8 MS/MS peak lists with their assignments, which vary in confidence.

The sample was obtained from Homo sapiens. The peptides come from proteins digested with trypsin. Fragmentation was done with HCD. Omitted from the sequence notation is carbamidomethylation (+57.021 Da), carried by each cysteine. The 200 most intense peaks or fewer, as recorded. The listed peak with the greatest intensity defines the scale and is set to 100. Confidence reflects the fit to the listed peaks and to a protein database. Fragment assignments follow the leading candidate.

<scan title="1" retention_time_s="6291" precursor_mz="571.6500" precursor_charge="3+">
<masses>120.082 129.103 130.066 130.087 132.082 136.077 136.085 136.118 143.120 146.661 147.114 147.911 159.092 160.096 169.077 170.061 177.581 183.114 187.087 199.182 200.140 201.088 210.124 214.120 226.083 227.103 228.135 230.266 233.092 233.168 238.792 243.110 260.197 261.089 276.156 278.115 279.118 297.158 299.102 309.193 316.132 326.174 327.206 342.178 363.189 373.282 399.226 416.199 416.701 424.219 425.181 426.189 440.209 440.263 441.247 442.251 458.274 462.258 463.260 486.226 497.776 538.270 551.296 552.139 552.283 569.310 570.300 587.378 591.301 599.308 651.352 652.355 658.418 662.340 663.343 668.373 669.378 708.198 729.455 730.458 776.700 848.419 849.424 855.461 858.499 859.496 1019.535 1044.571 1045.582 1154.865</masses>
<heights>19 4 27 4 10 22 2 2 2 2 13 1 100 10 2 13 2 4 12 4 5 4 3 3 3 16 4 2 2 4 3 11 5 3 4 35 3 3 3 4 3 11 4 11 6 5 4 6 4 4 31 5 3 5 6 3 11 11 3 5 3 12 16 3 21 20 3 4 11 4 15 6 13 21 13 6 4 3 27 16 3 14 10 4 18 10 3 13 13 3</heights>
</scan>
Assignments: y1 at 147.114, y2 at 260.197, y3 at 373.282, y5 at 587.378, y6 at 658.418, y7 at 729.455, y8 at 858.499, y9 at 1044.571, b2 at 228.135, b3 at 327.206, b4 at 441.247, b5 at 569.310, b6 at 668.373, y1-18 at 129.103, y1-17 at 130.087, b2-18 at 210.124, b3-18 at 309.193, b4-17 at 424.219, b5-18 at 551.296, b5-17 at 552.283, b6-17 at 651.352, a2 at 200.140, int. EA at 201.088, int. VN at 214.120, int. NQ at 243.110, int. WE at 316.132, int. VNQ at 342.178, int. ADVL at 399.226, immonium W at 159.092, immonium W M+1 at 160.096, b4 M+1 at 442.251, b6-17 M+1 at 652.355, b6 M+1 at 669.378, y7 M+1 at 730.458, y8 M+1 at 859.496, y9 M+1 at 1045.582
Peptide call: QVVNQVWEAADVLIK at M+1 - 0.90
Explained intensity: 50%
Cleavages seen: 12 of 14
Probable co-eluting peptide: YNFIPEVWAEVSEK/3 at m/z 570.95, with y2 at 276.156, b2 at 278.115, y3 at 363.189, b3 at 425.181, y4 at 462.258, b4 at 538.270, y5 at 591.301, y6 at 662.340, y7 at 848.419

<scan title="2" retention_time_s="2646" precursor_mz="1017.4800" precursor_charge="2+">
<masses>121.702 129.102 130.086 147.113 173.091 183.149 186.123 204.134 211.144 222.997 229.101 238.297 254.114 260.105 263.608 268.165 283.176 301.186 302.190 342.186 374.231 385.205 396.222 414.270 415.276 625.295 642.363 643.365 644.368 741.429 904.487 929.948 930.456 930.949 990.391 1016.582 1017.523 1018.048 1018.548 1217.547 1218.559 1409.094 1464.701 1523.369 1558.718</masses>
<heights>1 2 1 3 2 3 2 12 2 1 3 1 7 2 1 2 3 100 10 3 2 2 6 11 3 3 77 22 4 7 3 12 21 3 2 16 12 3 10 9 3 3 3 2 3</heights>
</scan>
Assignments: y1 at 147.113, y2 at 204.134, y3 at 301.186, y4 at 414.270, y6 at 642.363, y7 at 741.429, y8 at 904.487, b4 at 385.205, y1-18 at 129.102, y1-17 at 130.086, y2-18 at 186.123, y3-18 at 283.176, b3-18 at 254.114, int. PL-28 at 183.149, int. PL at 211.144, int. PM at 229.101, int. PLG at 268.165, int. PML at 342.186, int. PLGQ at 396.222, y3 M+1 at 302.190, y4 M+1 at 415.276, y6 M+1 at 643.365, y6 M+2 at 644.368
Peptide call: SSPLGQN(deam)DNSEYVPMLPGK - 0.35; or SSPLGQNDN(deam)SEYVPMLPGK - 0.30; or SSPLGQ(deam)NDNSEYVPMLPGK - 0.20; or SSPLGQNDNSEYVPMLPGK at M+1 - 0.10

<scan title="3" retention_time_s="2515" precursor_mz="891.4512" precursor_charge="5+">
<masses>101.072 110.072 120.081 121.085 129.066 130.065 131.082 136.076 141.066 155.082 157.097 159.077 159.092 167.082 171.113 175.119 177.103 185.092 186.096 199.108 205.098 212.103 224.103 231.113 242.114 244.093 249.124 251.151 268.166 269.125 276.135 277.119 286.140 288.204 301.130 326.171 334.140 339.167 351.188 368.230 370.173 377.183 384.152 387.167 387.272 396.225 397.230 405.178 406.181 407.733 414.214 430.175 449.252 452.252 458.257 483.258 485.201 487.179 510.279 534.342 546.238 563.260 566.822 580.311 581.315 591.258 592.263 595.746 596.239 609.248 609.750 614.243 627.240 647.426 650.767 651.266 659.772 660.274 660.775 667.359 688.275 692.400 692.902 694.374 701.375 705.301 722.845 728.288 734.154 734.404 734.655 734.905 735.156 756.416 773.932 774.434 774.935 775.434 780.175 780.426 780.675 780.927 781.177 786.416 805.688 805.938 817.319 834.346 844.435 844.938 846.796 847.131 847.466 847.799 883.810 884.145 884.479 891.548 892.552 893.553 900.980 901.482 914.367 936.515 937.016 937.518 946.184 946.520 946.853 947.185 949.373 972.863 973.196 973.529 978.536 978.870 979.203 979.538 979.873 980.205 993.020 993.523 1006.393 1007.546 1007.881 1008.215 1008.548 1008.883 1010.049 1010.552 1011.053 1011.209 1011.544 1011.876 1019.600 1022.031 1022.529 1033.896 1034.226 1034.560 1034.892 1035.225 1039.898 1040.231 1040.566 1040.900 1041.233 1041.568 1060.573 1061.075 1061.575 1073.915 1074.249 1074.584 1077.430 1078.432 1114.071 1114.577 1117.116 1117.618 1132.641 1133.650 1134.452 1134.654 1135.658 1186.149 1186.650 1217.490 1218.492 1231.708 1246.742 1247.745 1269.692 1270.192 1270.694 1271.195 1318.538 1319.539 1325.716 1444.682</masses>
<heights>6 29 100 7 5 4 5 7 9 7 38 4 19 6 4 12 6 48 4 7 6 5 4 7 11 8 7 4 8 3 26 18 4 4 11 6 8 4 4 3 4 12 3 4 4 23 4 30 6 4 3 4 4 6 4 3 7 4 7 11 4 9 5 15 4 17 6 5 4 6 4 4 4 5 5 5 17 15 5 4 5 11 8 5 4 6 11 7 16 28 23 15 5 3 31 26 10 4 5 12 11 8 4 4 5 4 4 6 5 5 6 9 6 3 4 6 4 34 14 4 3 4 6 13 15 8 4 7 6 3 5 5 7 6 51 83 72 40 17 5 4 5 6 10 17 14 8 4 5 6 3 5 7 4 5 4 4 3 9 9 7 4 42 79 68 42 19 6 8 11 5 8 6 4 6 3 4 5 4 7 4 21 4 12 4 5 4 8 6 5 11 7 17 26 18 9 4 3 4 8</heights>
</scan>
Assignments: y1 at 175.119, y2 at 288.204, y3 at 387.272, y4 at 534.342, y5 at 647.426, y8 at 1019.600, y9 at 1133.650, y10 at 1246.742, y11(2+) at 692.400, y12(2+) at 773.932, y15(2+) at 936.515, y16(2+) at 1010.049, y17(2+) at 1060.573, y18(2+) at 1117.116, y21(2+) at 1269.692, y21(3+) at 846.796, y24(3+) at 946.184, y25(3+) at 978.536, y26(3+) at 1007.546, y27(3+) at 1039.898, b2 at 129.066, b3 at 276.135, b4 at 405.178, b5 at 591.258, b6 at 705.301, b7 at 834.346, b8 at 949.373, b9 at 1006.393, b10 at 1077.430, b11 at 1134.452, b4-18 at 387.167, b6-17 at 688.275, b7-17 at 817.319, b12-18 at 1217.490, b13-18 at 1318.538, a2 at 101.072, a4 at 377.183, a5 at 563.260, int. GT-28 at 131.082, int. GT-18 at 141.066, int. PG at 155.082, int. PS-28 at 157.097, int. GT at 159.077, int. PS-18 at 167.082, int. GL at 171.113, int. GF-28 at 177.103, int. PS at 185.092, int. TP at 199.108, int. GF at 205.098, int. SPG-18 at 224.103, int. TF-18 at 231.113, int. SPG at 242.114, int. NE at 244.093, int. TF at 249.124, int. HL at 251.151, int. PGL at 268.166, int. FE at 277.119, int. TPS at 286.140, int. WN at 301.130, int. PLD at 326.171, int. GFE at 334.140, int. PSPG at 339.167, int. PGLQ at 396.225, int. YHL at 414.214, int. EWN at 430.175, int. PSPGL at 452.252, int. PSPGLQ at 580.311, int. PAHLTF at 667.359, immonium H at 110.072, immonium F at 120.081, immonium Y at 136.076, immonium W at 159.092, immonium F M+1 at 121.085, int. PS M+1 at 186.096, int. PGLQ M+1 at 397.230, b4 M+1 at 406.181, int. PSPGLQ M+1 at 581.315, b5 M+1 at 592.263, y11(2+) M+1 at 692.902, y12(2+) M+1 at 774.434, y12(2+) M+2 at 774.935, y12(2+) M+3 at 775.434, y21(3+) M+1 at 847.131, y21(3+) M+2 at 847.466, y21(3+) M+3 at 847.799, y15(2+) M+1 at 937.016, y15(2+) M+2 at 937.518, y24(3+) M+1 at 946.520, y24(3+) M+2 at 946.853, y24(3+) M+3 at 947.185, y25(3+) M+1 at 978.870, y25(3+) M+2 at 979.203, y25(3+) M+3 at 979.538, y26(3+) M+1 at 1007.881, y26(3+) M+2 at 1008.215, y26(3+) M+3 at 1008.548, y16(2+) M+1 at 1010.552, y16(2+) M+2 at 1011.053, y27(3+) M+1 at 1040.231, y27(3+) M+2 at 1040.566, y27(3+) M+3 at 1040.900, y17(2+) M+1 at 1061.075, y17(2+) M+2 at 1061.575, b10 M+1 at 1078.432, y18(2+) M+1 at 1117.618, y9 M+1 at 1134.654, y9 M+2 at 1135.658, b12-18 M+1 at 1218.492, y10 M+1 at 1247.745, y21(2+) M+1 at 1270.192, y21(2+) M+2 at 1270.694, y21(2+) M+3 at 1271.195, b13-18 M+1 at 1319.539
Peptide call: AGFEWNEDGAGTTPSPGLQPAHLTFPLDYHLNQPFIFVLR - 0.99
Mass error: +5.1 ppm
Explained intensity: 73%
Cleavages seen: 29 of 39

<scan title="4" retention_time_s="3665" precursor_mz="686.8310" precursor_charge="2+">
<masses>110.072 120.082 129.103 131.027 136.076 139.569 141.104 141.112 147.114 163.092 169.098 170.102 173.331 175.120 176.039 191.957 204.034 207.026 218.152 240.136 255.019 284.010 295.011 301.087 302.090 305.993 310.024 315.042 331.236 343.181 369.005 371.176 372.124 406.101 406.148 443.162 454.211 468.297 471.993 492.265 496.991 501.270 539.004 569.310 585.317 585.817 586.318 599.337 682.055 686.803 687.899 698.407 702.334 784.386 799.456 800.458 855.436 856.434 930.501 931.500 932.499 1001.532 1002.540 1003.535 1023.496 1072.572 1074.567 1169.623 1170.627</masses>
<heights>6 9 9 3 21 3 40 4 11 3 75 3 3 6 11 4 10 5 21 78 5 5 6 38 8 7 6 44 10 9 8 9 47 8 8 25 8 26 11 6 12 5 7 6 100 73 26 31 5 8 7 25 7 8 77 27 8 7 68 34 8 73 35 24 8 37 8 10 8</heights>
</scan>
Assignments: y1 at 147.114, y2 at 218.152, y3 at 331.236, y4 at 468.297, y5 at 599.337, y6 at 698.407, y7 at 799.456, y8 at 930.501, y9 at 1001.532, y9(2+) at 501.270, y10 at 1072.572, y11 at 1169.623, y11(2+) at 585.317, y1-18 at 129.103, y9-18(2+) at 492.265, int. PA-28 at 141.104, int. PA at 169.098, int. PAA at 240.136, int. PAAM at 371.176, immonium H at 110.072, int. PA M+1 at 170.102, y11(2+) M+1 at 585.817, y11(2+) M+2 at 586.318, y7 M+1 at 800.458, y8 M+1 at 931.500, y8 M+2 at 932.499, y9 M+1 at 1002.540, y9 M+2 at 1003.535, y11 M+1 at 1170.627
Peptide call: (carb)-CPAAMTVMHLAK - 0.90
Mass error: +1.0 ppm
Explained intensity: 70%
Cleavages seen: 11 of 11

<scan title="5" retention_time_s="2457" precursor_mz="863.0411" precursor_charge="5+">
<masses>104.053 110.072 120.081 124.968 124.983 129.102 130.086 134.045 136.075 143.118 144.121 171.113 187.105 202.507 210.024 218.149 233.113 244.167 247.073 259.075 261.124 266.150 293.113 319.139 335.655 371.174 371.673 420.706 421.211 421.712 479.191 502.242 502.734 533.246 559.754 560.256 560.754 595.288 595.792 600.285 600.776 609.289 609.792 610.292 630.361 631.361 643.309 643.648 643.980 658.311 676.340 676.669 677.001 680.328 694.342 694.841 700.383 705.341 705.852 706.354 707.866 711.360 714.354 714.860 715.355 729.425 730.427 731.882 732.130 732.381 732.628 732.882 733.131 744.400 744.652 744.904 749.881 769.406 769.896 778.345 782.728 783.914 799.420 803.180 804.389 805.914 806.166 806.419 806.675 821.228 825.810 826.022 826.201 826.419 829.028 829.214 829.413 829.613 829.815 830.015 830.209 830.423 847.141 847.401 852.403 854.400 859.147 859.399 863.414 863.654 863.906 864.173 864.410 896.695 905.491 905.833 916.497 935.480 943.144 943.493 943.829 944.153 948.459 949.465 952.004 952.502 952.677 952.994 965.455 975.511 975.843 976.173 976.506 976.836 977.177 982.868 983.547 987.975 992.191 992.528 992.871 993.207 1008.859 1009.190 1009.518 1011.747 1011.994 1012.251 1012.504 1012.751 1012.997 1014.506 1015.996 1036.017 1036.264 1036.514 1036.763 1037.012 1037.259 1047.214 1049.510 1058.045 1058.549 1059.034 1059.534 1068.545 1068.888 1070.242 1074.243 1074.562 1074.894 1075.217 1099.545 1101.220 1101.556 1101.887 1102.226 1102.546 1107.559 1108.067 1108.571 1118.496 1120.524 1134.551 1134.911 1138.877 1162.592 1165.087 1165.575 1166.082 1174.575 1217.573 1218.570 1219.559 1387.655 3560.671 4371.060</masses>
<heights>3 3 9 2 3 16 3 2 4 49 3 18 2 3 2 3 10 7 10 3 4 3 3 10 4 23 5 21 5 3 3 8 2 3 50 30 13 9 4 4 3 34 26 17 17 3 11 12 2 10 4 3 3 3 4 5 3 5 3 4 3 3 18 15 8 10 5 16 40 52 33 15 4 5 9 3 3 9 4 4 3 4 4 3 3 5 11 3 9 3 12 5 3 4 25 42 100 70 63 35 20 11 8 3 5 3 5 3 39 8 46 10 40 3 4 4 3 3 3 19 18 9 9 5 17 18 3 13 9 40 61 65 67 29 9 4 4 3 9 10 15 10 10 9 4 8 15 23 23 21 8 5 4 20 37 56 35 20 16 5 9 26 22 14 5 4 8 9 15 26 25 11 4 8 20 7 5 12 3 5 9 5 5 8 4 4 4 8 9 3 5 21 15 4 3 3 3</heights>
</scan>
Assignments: y2 at 218.149, y6 at 630.361, y7 at 729.425, y10 at 1108.571, y17(2+) at 952.004, y19(2+) at 1058.045, y20(2+) at 1107.559, y21(2+) at 1165.087, y26(3+) at 943.144, y27(3+) at 975.511, y30(3+) at 1101.220, b2 at 171.113, b8(2+) at 420.706, b13 at 1387.655, b13(2+) at 694.342, b20(2+) at 1049.510, b30(3+) at 1068.545, y1-18 at 129.102, y1-17 at 130.086, y17-17(2+) at 943.493, a2 at 143.118, immonium H at 110.072, immonium F at 120.081, immonium Y at 136.075, a2 M+1 at 144.121, b8(2+) M+1 at 421.211, b8(2+) M+2 at 421.712, y6 M+1 at 631.361, b13(2+) M+1 at 694.841, y7 M+1 at 730.427, y17(2+) M+1 at 952.502, y27(3+) M+1 at 975.843, y27(3+) M+2 at 976.173, y27(3+) M+3 at 976.506, y19(2+) M+1 at 1058.549, b30(3+) M+1 at 1068.888, y30(3+) M+1 at 1101.556, y30(3+) M+2 at 1101.887, y30(3+) M+3 at 1102.226, y20(2+) M+1 at 1108.067
Peptide call: GLPPSNHHAVYDVPPSVSKDVPDGPLLREETYDVPPAFAK - 0.90
Mass error: +1.0 ppm
Explained intensity: 24%
Cleavages seen: 13 of 39

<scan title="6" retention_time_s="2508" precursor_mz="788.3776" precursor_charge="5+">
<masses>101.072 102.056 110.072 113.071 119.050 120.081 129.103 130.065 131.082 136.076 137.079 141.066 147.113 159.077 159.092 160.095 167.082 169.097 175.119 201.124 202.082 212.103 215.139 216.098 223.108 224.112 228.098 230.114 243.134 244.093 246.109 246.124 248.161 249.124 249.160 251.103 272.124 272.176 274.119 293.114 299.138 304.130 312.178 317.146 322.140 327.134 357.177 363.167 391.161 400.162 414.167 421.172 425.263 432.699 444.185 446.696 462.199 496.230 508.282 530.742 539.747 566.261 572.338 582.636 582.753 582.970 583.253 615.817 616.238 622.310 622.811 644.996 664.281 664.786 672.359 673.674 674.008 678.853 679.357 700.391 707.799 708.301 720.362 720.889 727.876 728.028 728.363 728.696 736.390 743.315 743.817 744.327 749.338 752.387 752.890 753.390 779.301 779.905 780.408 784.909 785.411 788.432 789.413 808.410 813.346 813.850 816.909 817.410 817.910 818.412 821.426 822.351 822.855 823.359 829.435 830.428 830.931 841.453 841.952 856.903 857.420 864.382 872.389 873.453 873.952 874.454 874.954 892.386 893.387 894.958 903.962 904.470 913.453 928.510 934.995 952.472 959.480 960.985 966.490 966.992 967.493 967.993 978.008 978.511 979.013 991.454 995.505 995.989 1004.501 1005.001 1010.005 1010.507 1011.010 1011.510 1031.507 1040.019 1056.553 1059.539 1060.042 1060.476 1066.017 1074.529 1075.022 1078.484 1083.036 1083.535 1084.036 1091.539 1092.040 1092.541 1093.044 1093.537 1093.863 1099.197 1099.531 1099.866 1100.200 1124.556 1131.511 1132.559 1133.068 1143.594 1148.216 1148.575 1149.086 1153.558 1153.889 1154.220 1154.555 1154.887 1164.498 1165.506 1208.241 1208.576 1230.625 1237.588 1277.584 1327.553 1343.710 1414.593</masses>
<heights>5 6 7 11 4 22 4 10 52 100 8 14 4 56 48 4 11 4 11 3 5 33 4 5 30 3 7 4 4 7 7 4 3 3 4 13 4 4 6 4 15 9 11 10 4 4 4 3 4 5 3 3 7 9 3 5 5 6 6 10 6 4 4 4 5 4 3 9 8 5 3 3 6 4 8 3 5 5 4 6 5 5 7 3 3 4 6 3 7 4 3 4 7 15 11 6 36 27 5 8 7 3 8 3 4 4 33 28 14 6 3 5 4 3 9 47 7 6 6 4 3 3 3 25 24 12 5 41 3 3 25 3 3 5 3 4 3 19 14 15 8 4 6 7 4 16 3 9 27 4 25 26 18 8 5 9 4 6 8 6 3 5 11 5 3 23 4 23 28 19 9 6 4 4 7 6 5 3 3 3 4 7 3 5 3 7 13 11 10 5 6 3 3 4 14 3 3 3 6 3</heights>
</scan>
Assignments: y1 at 147.113, y2 at 248.161, y4 at 508.282, y6 at 720.362, y7 at 857.420, y10(2+) at 622.310, y11(2+) at 678.853, y12(2+) at 752.387, y13(2+) at 816.909, y14(2+) at 873.453, y14(3+) at 582.636, y15(2+) at 966.490, y16(2+) at 1010.005, y16(3+) at 673.674, y17(2+) at 1091.539, y17(3+) at 728.028, y22(3+) at 913.453, y26(3+) at 1099.197, y27(3+) at 1153.558, b2 at 159.077, b3 at 230.114, b4 at 317.146, b14(2+) at 822.351, y1-18 at 129.103, y8-18 at 995.505, y9-18 at 1124.556, y13-64(2+) at 784.909, y14-64(2+) at 841.453, y16-64(2+) at 978.008, y17-64(2+) at 1059.539, b2-18 at 141.066, b3-18 at 212.103, b4-18 at 299.138, b5-18 at 462.199, b14-18(2+) at 813.346, a2 at 131.082, int. SL at 201.124, int. IT at 215.139, int. NE-28 at 216.098, int. SY-28 at 223.108, int. SAS-18 at 228.098, int. EI at 243.134, int. NE at 244.093, int. SAS at 246.109, int. SW-28 at 246.124, int. SY at 251.103, int. SW at 274.119, int. YE at 293.114, int. ASY-18 at 304.130, int. ASY at 322.140, int. YY at 327.134, int. LNE at 357.177, int. SYY at 414.167, int. YEQ at 421.172, immonium Q at 101.072, immonium E at 102.056, immonium H at 110.072, immonium F at 120.081, immonium Y at 136.076, immonium W at 159.092, immonium Y M+1 at 137.079, immonium W M+1 at 160.095, int. SY-28 M+1 at 224.112, y14(3+) M+1 at 582.970, y10(2+) M+1 at 622.811, y16(3+) M+1 at 674.008, y11(2+) M+1 at 679.357, y17(3+) M+1 at 728.363, y17(3+) M+2 at 728.696, y12(2+) M+1 at 752.890, y12(2+) M+2 at 753.390, y13-64(2+) M+1 at 785.411, b14-18(2+) M+1 at 813.850, y13(2+) M+1 at 817.410, y13(2+) M+2 at 817.910, y13(2+) M+3 at 818.412, b14(2+) M+1 at 822.855, b14(2+) M+2 at 823.359, y14-64(2+) M+1 at 841.952, y14(2+) M+1 at 873.952, y14(2+) M+2 at 874.454, y14(2+) M+3 at 874.954, y15(2+) M+1 at 966.992, y15(2+) M+2 at 967.493, y15(2+) M+3 at 967.993, y16-64(2+) M+1 at 978.511, y16-64(2+) M+2 at 979.013, y16(2+) M+1 at 1010.507, y16(2+) M+2 at 1011.010, y16(2+) M+3 at 1011.510, y17-64(2+) M+1 at 1060.042, y17(2+) M+1 at 1092.040, y17(2+) M+2 at 1092.541, y17(2+) M+3 at 1093.044, y26(3+) M+1 at 1099.531, y26(3+) M+2 at 1099.866, y26(3+) M+3 at 1100.200, y27(3+) M+1 at 1153.889, y27(3+) M+2 at 1154.220, y27(3+) M+3 at 1154.555
Peptide call: ASASYYEQYHSLNEIYSWIEFITERHPDM(ox)LTK - 0.90
Mass error: +5.4 ppm
Explained intensity: 60%
Cleavages seen: 20 of 31

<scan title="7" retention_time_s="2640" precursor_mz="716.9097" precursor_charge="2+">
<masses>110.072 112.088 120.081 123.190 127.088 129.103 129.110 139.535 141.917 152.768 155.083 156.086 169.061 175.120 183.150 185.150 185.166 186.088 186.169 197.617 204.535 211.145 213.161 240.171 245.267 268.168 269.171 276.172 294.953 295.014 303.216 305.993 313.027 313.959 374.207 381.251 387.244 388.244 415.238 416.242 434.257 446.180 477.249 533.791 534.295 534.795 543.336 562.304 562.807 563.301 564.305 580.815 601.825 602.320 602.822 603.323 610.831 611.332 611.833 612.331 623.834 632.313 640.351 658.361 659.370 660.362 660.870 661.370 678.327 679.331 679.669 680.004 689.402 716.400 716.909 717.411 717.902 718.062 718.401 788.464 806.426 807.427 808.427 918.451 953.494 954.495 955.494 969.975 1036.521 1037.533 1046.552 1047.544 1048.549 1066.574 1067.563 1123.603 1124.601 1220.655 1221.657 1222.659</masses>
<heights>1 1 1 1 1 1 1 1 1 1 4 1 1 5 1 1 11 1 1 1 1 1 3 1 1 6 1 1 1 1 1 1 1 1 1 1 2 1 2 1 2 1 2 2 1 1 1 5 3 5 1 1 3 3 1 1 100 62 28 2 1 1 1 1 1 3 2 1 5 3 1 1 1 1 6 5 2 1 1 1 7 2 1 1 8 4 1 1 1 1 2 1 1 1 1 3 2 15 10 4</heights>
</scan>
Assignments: y1 at 175.120, y2 at 303.216, y3 at 434.257, y4 at 563.301, y5 at 678.327, y6 at 806.426, y7 at 953.494, y7(2+) at 477.249, y8 at 1066.574, y8(2+) at 533.791, y9 at 1123.603, y9(2+) at 562.304, y10 at 1220.655, y10(2+) at 610.831, y11(2+) at 660.362, b2 at 213.161, y10-18(2+) at 601.825, a2 at 185.166, prec(2+) at 716.909, int. PG-28 at 127.088, int. PG at 155.083, int. PGL at 268.168, int. FK at 276.172, int. PGLF at 415.238, int. PGLFK at 543.336, int. PGLFKD at 658.361, immonium R-17 at 112.088, immonium F at 120.081, int. PG M+1 at 156.086, a2 M+1 at 186.169, int. PGL M+1 at 269.171, int. PGLF M+1 at 416.242, y8(2+) M+1 at 534.295, y9(2+) M+1 at 562.807, y4 M+1 at 564.305, y10(2+) M+1 at 611.332, y10(2+) M+2 at 611.833, y10(2+) M+3 at 612.331, int. PGLFKD M+1 at 659.370, y5 M+1 at 679.331, prec(2+) M+1 at 717.411, y6 M+1 at 807.427, y6 M+2 at 808.427, y7 M+1 at 954.495, y7 M+2 at 955.494, y9 M+1 at 1124.601, y10 M+1 at 1221.657, y10 M+2 at 1222.659
Peptide call: LVPGLFKDEMKR - 0.99
Mass error: +9.8 ppm
Explained intensity: 90%
Cleavages seen: 11 of 11

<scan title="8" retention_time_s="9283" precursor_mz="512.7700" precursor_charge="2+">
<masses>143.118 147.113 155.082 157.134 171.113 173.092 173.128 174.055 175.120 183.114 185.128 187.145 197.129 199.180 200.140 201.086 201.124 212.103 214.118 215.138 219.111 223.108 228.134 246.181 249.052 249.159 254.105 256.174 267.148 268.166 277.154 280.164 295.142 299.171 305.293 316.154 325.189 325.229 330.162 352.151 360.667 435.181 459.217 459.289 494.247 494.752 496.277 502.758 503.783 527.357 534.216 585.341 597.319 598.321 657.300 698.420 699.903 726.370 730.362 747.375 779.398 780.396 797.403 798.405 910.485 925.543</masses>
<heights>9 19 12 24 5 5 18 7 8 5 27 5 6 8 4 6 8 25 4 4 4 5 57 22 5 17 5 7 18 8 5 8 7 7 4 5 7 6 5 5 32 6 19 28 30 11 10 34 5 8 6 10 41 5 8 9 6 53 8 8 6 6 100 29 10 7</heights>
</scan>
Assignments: y1 at 147.113, y2 at 246.181, y4 at 496.277, y5 at 597.319, y6 at 726.370, y7 at 797.403, y8 at 910.485, b2 at 228.134, b3 at 299.171, y7-18 at 779.398, a2 at 200.140, int. TSY at 352.151, y5 M+1 at 598.321, y7-18 M+1 at 780.396, y7 M+1 at 798.405
Peptide call: (carb)-ALAETSYVK - 0.99
Mass error: +1.7 ppm
Explained intensity: 41%
Cleavages seen: 7 of 8